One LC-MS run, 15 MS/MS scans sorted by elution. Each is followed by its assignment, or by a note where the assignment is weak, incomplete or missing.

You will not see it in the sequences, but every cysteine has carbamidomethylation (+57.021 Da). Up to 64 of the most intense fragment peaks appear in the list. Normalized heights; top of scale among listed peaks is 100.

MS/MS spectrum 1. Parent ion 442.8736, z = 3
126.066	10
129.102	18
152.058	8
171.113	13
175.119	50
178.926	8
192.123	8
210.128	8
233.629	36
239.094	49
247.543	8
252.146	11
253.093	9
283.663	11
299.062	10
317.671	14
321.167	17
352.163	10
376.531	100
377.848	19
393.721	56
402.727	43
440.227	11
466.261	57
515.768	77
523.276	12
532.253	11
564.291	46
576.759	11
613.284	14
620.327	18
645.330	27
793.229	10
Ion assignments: 171.113 a2; 175.119 y1; 233.629 y4²⁺; 466.261 y4; 515.768 y10-H3PO4²⁺; 523.276 y5; 564.291 y11-H3PO4²⁺; 576.759 b11²⁺; 613.284 y11²⁺; 620.327 y6
Peptide call: TPGRQS[Phospho]PGPGHR
Reliability: almost certain
Other possibilities: n/a
Elemental formula: C51H84N21O19P | Backbone bonds with an ion: 5 of 11 | Residues the ladder does not order: P2-S6, P9-H11

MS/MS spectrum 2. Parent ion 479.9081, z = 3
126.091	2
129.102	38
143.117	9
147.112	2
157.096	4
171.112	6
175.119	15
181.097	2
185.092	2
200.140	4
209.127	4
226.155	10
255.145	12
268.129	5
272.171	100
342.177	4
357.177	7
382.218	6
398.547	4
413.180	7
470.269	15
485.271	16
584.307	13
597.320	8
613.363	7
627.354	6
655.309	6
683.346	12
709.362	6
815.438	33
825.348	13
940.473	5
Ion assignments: 157.096 internal PS-CO; 175.119 y1; 185.092 internal PS; 200.140 internal AK; 209.127 b2-NH3; 226.155 b2; 255.145 y2-NH3; 272.171 y2; 357.177 internal PTSA; 413.180 y7²⁺; 485.271 b5; 613.363 b6; 655.309 y12²⁺; 825.348 y7
Peptide call: KPTSAKPSSTT[Phospho]PR
Reliability: about even
Other possibilities: KPTSAKPSS[Phospho]TTPR (less likely); KPTSAKPS[Phospho]STTPR (less likely); KPTSAKPSST[Phospho]TPR (less likely)
The doubt is over which residue is modified.

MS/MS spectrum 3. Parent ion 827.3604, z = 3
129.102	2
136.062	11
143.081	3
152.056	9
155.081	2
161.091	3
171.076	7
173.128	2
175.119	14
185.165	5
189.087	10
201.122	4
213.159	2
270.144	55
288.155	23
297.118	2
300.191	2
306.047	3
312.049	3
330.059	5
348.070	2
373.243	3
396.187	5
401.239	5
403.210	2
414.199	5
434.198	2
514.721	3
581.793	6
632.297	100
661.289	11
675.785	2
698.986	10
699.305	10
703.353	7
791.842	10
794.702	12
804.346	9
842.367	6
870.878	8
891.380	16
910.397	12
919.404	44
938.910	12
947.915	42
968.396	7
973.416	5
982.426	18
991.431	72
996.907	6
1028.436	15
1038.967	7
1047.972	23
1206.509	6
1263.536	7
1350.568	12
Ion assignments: 155.081 internal GP; 161.091 a2; 171.076 b2-H2O; 173.128 internal TV-CO; 175.119 y1; 185.165 internal VI-CO; 189.087 b2; 201.122 internal TV; 213.159 internal VI; 270.144 b3-H2O; 288.155 b3; 300.191 internal VIS; 373.243 a4; 401.239 b4; 434.198 y4; 514.721 y10²⁺; 632.297 y6; 791.842 y16-H3PO4²⁺; 794.702 parent-H3PO4³⁺; 804.346 y8; 842.367 y17-H3PO4²⁺; 870.878 y18-H3PO4²⁺; 891.380 y9; 919.404 y19-H3PO4²⁺; 947.915 y20-H3PO4²⁺; 968.396 y19²⁺; 973.416 b20²⁺; 991.431 y21-H3PO4²⁺; 996.907 y20²⁺; 1028.436 y10; 1047.972 y22-H3PO4²⁺
Peptide call: STVISGPGTGKGS[Phospho]QDHSGDPTSGDR
Reliability: highly likely
Other possibilities: n/a
Elemental formula: C95H155N32O44P | Backbone bonds with an ion: 12 of 24 | Residues the ladder does not order: S1-T2, P7-D15, G18-D19, S22-D24

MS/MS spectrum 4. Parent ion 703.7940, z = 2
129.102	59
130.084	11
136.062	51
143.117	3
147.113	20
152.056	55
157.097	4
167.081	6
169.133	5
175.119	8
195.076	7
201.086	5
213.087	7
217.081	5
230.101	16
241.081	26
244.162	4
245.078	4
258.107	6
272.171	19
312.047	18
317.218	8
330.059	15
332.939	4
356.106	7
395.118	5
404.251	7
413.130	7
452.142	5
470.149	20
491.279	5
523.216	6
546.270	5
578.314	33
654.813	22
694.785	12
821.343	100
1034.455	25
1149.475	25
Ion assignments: 129.102 y1-H2O; 130.084 y1-NH3; 147.113 y1; 157.097 internal GV; 217.081 internal ED-CO; 241.081 b2-NH3; 245.078 internal ED; 258.107 b2; 317.218 y3; 356.106 b3-NH3; 404.251 y4; 413.130 b4-NH3; 470.149 b5-NH3; 491.279 y5; 578.314 y6; 694.785 parent-H2O²⁺; 821.343 y7; 1034.455 y10; 1149.475 y11
Peptide call: QEDGGVY[Phospho]SSSGLK
Reliability: almost certain
Other possibilities: n/a
Elemental formula: C55H88N15O26P | Backbone bonds with an ion: 8 of 12 | Residues the ladder does not order: Q1-E2, G4-V6, G11-L12

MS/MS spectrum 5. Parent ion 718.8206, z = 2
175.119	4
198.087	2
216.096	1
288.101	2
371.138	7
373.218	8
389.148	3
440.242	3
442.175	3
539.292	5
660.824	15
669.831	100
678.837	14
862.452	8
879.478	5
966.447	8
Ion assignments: 175.119 y1; 198.087 internal NT-H2O; 216.096 internal NT; 288.101 b2; 371.138 b3-H2O; 373.218 y3; 389.148 b3; 440.242 y8-H3PO4²⁺; 442.175 b4-H2O; 539.292 y5-H3PO4; 669.831 parent-H3PO4²⁺; 879.478 y8-H3PO4; 966.447 b9-H3PO4
Peptide call: [Acetyl]-MNTAPSRPS[Phospho]PTR
Reliability: highly likely
Other possibilities: [Acetyl]-MNTAPS[Phospho]RPSPTR (less likely)
The doubt is over which residue is modified.
Elemental formula: C55H94N19O22PS | Backbone bonds with an ion: 4 of 11 | Residues the ladder does not order: M1-N2, A4-S9, P10-T11

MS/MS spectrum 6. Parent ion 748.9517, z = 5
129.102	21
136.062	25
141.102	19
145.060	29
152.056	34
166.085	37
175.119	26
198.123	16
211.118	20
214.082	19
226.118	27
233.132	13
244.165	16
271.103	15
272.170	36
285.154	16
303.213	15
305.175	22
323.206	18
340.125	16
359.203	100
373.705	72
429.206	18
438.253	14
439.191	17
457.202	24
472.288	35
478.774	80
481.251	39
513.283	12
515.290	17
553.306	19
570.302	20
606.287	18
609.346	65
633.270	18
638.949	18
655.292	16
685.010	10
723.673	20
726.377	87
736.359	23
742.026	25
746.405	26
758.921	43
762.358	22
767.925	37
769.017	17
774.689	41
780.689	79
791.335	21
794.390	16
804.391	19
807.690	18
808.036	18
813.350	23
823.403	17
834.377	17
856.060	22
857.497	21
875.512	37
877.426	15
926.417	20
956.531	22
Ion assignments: 175.119 y1; 211.118 b2-NH3; 272.170 y2; 323.206 internal PPK; 359.203 y3; 438.253 y8²⁺; 481.251 b5-H3PO4; 553.306 y5; 758.921 y15-H2O²⁺; 767.925 y15²⁺; 794.390 b15-H3PO4²⁺; 834.377 b15-H2O²⁺; 857.497 y8-H2O; 875.512 y8
Peptide call: ARPSS[Phospho]PSTSWHRPASPCPS[Phospho]PGPGHTLPPKPPSPR
Reliability: less likely
Other possibilities: ARPSS[Phospho]PSTSWHRPAS[Phospho]PCPSPGPGHTLPPKPPSPR (less likely); ARPS[Phospho]SPSTSWHRPASPCPS[Phospho]PGPGHTLPPKPPSPR (less likely)
The doubt is over which residue is modified.

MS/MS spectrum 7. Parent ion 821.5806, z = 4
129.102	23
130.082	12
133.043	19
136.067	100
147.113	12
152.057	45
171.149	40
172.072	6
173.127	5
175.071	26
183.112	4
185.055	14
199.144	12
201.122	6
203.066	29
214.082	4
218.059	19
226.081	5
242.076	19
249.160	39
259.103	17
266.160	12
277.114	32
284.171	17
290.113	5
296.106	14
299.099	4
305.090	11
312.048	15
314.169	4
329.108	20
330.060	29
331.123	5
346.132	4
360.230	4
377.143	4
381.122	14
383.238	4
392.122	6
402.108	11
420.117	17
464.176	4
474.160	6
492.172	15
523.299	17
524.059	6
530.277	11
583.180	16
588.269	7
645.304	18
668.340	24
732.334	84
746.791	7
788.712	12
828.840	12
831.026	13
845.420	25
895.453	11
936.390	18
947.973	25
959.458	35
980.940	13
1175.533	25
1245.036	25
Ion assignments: 129.102 y1-H2O; 133.043 C(cam) immonium; 147.113 y1; 175.071 a2; 185.055 b2-H2O; 203.066 b2; 242.076 b3-H2O; 259.103 internal SGN; 266.160 y2-H2O; 284.171 y2; 305.090 internal SGC; 331.123 internal SEN; 346.132 internal SGNS; 381.122 internal GCY; 383.238 y3; 392.122 a4; 402.108 b4-H2O; 420.117 b4; 530.277 y4; 583.180 b5; 588.269 y10²⁺; 645.304 y5; 732.334 y6; 845.420 y7; 959.458 y8; 980.940 y17²⁺; 1175.533 y10
Peptide call: DSGCYIS[Phospho]SGNSDNGKEDLESENLSDM[Oxidation]VHK
Reliability: less likely
Other possibilities: DSGCYISS[Phospho]GNSDNGKEDLESENLSDM[Oxidation]VHK (less likely); DSGCYISSGNS[Phospho]DNGKEDLESENLSDM[Oxidation]VHK (less likely)
The doubt is over which residue is modified.

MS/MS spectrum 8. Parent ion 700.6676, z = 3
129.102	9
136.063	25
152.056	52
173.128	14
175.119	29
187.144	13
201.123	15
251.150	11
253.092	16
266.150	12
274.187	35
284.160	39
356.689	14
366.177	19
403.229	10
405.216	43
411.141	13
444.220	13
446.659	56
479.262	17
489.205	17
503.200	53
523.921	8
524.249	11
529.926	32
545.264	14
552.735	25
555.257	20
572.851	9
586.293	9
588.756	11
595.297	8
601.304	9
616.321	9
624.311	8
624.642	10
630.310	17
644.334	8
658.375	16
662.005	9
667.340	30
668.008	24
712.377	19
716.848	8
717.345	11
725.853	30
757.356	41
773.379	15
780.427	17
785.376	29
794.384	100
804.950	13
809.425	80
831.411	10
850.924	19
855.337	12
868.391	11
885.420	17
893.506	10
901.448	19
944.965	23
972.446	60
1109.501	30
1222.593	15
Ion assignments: 173.128 a2; 175.119 y1; 201.123 b2; 251.150 internal IH; 253.092 internal HD; 274.187 y2; 284.160 b3-H2O; 366.177 internal IHD; 403.229 y3; 479.262 internal IHDI; 555.257 y10-H3PO4²⁺; 586.293 y5-H3PO4; 667.340 b6; 668.008 parent-H3PO4³⁺; 725.853 y13-H3PO4²⁺; 757.356 y7-H3PO4; 780.427 b7; 794.384 y14-H3PO4²⁺; 850.924 y15-H3PO4²⁺; 855.337 y7; 885.420 y8-H3PO4; 893.506 b8; 901.448 y16-H3PO4²⁺; 944.965 y17-H3PO4²⁺; 972.446 y9-H3PO4; 1109.501 y10-H3PO4; 1222.593 y11-H3PO4
Peptide call: ISTIHDILHSQGNNS[Phospho]EVR
Reliability: almost certain
Other possibilities: n/a
Elemental formula: C84H139N28O33P | Backbone bonds with an ion: 8 of 17 | Residues the ladder does not order: I1-S2, T3-D6, H9-Q11, G12-S15

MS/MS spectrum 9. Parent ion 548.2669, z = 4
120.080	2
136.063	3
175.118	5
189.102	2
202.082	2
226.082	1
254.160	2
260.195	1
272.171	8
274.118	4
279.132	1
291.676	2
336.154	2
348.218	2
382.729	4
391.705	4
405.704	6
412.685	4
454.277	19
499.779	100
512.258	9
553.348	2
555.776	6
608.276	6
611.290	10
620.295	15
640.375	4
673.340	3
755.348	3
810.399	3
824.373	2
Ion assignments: 120.080 F immonium; 175.118 y1; 202.082 internal NS; 254.160 b2; 272.171 y2; 405.704 b7²⁺; 454.277 y4-H3PO4; 512.258 b9²⁺; 553.348 y5-H3PO4; 555.776 b10²⁺; 611.290 b11-H2O²⁺; 620.295 b11²⁺; 640.375 y6-H3PO4; 673.340 b6; 810.399 b7; 824.373 y14-NH3²⁺
Peptide call: RPGQSFHVNSEVNSVLS[Phospho]PR
Reliability: almost certain
Other possibilities: n/a
Elemental formula: C90H145N30O32P | Backbone bonds with an ion: 8 of 18 | Residues the ladder does not order: R1-P2, G3-F6, V8-N9, V12-S17

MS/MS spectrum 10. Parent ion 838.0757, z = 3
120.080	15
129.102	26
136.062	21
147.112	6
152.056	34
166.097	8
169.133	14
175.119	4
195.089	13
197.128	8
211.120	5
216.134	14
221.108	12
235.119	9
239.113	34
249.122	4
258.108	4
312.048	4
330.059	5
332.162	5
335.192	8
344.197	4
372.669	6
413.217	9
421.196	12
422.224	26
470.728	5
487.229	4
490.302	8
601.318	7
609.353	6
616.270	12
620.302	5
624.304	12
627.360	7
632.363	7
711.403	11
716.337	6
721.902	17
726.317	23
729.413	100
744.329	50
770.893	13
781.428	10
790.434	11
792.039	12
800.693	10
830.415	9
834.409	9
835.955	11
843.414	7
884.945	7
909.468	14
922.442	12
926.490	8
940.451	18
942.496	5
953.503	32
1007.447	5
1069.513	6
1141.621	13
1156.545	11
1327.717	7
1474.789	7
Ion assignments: 120.080 F immonium; 129.102 y1-H2O; 147.112 y1; 169.133 internal PV-CO; 197.128 internal PV; 211.120 a2; 216.134 y2-H2O; 239.113 b2; 249.122 internal TF; 258.108 internal EQ; 335.192 y3; 344.197 internal PVF; 372.669 b6²⁺; 421.196 b7²⁺; 422.224 y4; 470.728 b8²⁺; 487.229 b4; 616.270 b5; 620.302 y11²⁺; 632.363 y6; 711.403 y7-H2O; 716.337 a6; 726.317 b6-H2O; 729.413 y7; 744.329 b6; 835.955 y16-H3PO4²⁺; 843.414 b15-H3PO4²⁺; 884.945 y16²⁺; 922.442 b8-H2O; 926.490 y9-H3PO4; 940.451 b8; 1007.447 y9-NH3; 1069.513 b9-H2O; 1141.621 y11-H3PO4; 1156.545 b10-H2O; 1327.717 y13-H3PO4; 1474.789 y14-H3PO4
Peptide call: HTTFEQPVFSVSKQS[Phospho]PPISTSK
Reliability: highly likely
Other possibilities: n/a
Elemental formula: C109H171N28O38P | Backbone bonds with an ion: 12 of 21 | Residues the ladder does not order: H1-T2, T3-F4, F9-V11, S12-S15, P17-I18, T20-S21

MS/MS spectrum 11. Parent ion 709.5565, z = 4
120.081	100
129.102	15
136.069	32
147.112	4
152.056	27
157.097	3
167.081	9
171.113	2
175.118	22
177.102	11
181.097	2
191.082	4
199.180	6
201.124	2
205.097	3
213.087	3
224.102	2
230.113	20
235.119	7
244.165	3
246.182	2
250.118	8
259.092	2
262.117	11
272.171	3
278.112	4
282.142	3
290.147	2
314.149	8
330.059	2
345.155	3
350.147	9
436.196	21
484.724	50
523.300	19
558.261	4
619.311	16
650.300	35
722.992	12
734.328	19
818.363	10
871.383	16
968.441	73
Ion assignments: 120.081 F immonium; 175.118 y1; 177.102 internal GF-CO; 201.124 internal VT; 205.097 internal GF; 235.119 internal PH; 250.118 internal NY-CO; 262.117 internal FN; 278.112 internal NY; 290.147 y2; 350.147 internal PHD; 436.196 y7²⁺; 484.724 y8²⁺; 558.261 y9²⁺; 619.311 y5; 650.300 y11²⁺; 734.328 y6; 871.383 y7; 968.441 y8
Peptide call: AGFNYES[Phospho]PSKGGNFPSFPHDEVTDR
Reliability: more likely than not
Other possibilities: AGFNYESPS[Phospho]KGGNFPSFPHDEVTDR (less likely); AGFNY[Phospho]ESPSKGGNFPSFPHDEVTDR (less likely)
The doubt is over which residue is modified.

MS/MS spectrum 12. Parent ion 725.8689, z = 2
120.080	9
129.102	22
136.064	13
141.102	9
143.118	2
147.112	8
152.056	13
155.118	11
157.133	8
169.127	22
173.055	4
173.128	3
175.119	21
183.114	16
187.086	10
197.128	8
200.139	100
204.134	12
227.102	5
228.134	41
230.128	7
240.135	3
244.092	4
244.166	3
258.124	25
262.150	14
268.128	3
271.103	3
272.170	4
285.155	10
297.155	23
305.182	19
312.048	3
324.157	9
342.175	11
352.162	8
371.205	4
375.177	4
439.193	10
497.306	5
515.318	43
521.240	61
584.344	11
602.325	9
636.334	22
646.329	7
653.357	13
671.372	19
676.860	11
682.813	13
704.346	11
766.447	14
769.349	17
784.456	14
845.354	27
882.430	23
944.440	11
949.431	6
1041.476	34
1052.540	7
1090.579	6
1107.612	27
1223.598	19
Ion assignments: 129.102 y1-H2O; 147.112 y1; 200.139 a2; 204.134 y2; 228.134 b2; 268.128 b3-NH3; 285.155 b3; 305.182 y3; 342.175 internal IGNG; 439.193 b5-NH3; 497.306 y5-H2O; 515.318 y5; 584.344 y6-H3PO4; 671.372 y7-H3PO4; 769.349 y7; 784.456 y8-H3PO4; 882.430 y8; 1052.540 y10; 1223.598 y12
Peptide call: NIGNGIISS[Phospho]PLTGK
Reliability: highly likely
Other possibilities: NIGNGIIS[Phospho]SPLTGK (less likely)
The doubt is over which residue is modified.
Elemental formula: C59H104N17O23P | Backbone bonds with an ion: 9 of 13 | Residues the ladder does not order: N1-I2, G5-I6, S8-S9, P10-L11

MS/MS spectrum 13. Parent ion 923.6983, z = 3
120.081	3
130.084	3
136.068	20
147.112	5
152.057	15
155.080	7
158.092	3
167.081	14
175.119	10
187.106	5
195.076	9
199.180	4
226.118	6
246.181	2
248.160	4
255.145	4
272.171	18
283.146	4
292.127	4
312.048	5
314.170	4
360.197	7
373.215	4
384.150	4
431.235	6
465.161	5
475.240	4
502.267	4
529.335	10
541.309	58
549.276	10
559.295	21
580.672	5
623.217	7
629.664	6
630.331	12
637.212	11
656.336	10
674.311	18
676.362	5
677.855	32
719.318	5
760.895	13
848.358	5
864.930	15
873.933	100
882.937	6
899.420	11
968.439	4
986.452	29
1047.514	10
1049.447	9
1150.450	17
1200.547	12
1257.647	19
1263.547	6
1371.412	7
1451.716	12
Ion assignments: 158.092 y1-NH3; 175.119 y1; 255.145 y2-NH3; 272.171 y2; 314.170 internal VVD; 373.215 y3; 541.309 y5; 580.672 b10-H3PO4²⁺; 629.664 b10²⁺; 637.212 b11-H3PO4²⁺; 656.336 y6; 899.420 y8; 968.439 y9-H2O; 986.452 y9; 1200.547 y11; 1371.412 b11
Peptide call: YDS[Phospho]DGDKS[Phospho]DDLVVDVSNEDPATPR
Reliability: highly likely
Other possibilities: n/a
Elemental formula: C107H167N29O53P2 | Backbone bonds with an ion: 10 of 23 | Residues the ladder does not order: Y1-D10, D14-V15, N17-E18, P20-A21

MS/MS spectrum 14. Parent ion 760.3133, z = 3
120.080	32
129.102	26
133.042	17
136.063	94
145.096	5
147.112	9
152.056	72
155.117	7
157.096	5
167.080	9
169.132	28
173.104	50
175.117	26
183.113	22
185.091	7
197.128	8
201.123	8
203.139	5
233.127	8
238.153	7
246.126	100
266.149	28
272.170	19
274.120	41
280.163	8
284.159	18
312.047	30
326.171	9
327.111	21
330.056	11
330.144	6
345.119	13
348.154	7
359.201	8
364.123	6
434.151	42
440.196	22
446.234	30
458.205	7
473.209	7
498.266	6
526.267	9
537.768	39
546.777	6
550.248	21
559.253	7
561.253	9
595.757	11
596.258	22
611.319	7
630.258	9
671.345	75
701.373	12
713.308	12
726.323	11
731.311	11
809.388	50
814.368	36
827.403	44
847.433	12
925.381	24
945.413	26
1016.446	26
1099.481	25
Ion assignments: 133.042 a1; 175.117 y1; 246.126 a2; 266.149 internal PVS-H2O; 272.170 y2; 274.120 b2; 284.159 internal PVS; 327.111 internal CPS-H2O; 345.119 internal CPS; 359.201 y3; 364.123 internal S[Phospho]PV; 434.151 b3; 446.234 y4; 458.205 internal ICPS; 561.253 y10²⁺; 595.757 y11-H3PO4²⁺; 671.345 y6; 713.308 b6-H2O; 731.311 b6; 827.403 y8-H3PO4; 925.381 y8
Peptide call: CICPSLPYS[Phospho]PVSS[Phospho]PQSSPR
Reliability: more likely than not
Other possibilities: CICPSLPYS[Phospho]PVS[Phospho]SPQSSPR (less likely)
The doubt is over which residue is modified.

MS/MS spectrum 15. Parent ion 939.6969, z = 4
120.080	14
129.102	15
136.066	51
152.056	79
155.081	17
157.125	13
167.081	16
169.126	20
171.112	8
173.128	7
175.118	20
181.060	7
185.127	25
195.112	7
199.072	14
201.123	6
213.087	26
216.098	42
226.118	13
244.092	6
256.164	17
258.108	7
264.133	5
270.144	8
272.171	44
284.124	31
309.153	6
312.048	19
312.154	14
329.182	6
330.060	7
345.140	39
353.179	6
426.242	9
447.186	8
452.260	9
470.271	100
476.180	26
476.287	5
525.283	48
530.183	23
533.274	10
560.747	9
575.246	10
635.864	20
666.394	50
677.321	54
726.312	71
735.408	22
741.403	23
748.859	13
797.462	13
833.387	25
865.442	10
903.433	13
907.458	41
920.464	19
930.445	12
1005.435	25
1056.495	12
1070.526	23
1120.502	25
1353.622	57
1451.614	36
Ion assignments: 155.081 internal GP; 171.112 internal GI; 173.128 internal VT-CO; 175.118 y1; 199.072 b2-NH3; 201.123 internal VT; 216.098 b2; 258.108 internal QE; 272.171 y2; 284.124 internal PGE; 329.182 internal TGGI; 345.140 b3; 447.186 internal PGEY; 452.260 y4-H2O; 470.271 y4; 476.180 b4; 575.246 b5; 666.394 y6; 677.321 y13-H3PO4²⁺; 726.312 y13²⁺; 735.408 y7-H3PO4; 833.387 y7; 907.458 y9-H3PO4; 1005.435 y9; 1056.495 b11-NH3; 1070.526 y10-H3PO4; 1451.614 y13
Peptide call: SQEMVTGGILGPGNHLLDSPSLTPGEYGDS[Phospho]PVPTPR
Reliability: highly likely
Other possibilities: n/a
Elemental formula: C159H252N43O58PS | Backbone bonds with an ion: 11 of 35 | Residues the ladder does not order: S1-Q2, T6-T23, P24-Y27, G28-D29, P31-V32, P33-T34

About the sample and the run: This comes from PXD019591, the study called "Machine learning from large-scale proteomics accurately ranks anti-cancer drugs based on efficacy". The analysed material came from Homo sapiens. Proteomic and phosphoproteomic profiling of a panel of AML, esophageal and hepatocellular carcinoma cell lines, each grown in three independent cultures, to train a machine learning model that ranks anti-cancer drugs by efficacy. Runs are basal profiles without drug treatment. Conditions of this sample: material: cancer cell line. Proteolytic enzyme: trypsin. The data come from Q Exactive Plus.